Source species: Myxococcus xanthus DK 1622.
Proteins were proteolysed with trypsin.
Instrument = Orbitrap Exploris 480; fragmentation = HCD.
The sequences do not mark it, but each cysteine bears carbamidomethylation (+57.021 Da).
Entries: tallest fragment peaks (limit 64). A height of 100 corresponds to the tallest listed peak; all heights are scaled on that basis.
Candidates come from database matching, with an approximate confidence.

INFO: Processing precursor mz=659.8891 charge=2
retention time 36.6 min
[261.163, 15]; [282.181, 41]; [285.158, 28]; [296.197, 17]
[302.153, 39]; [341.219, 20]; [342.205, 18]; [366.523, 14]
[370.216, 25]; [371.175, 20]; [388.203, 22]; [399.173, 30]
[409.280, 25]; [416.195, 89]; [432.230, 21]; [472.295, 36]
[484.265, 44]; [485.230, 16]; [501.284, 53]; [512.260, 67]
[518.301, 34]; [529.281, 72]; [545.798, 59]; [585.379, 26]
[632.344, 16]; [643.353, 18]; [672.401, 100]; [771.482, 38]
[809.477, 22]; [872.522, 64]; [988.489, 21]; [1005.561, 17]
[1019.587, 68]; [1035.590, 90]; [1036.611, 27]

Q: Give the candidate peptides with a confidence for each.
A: LSVFTVSLPSLR
Posterior probability: 99%

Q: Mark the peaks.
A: 472.30 y4 | 585.38 y5 | 672.40 y6 | 771.48 y7 | 872.52 y8 | 1019.59 y9 | 501.28 y9-18^2 | 282.18 b3-18

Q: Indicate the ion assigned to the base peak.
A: The m/z 672.401 peak is y6, meaning the last 6 residues (SLPSLR), charge 1+.

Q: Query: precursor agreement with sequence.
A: Calculated m/z 659.8901 implies an error of -1.5 ppm.

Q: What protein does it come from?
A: Sigma-54 dependent transcriptional regulator, Fis family (MXAN_1345, Q1DCM1), residues 300 to 311.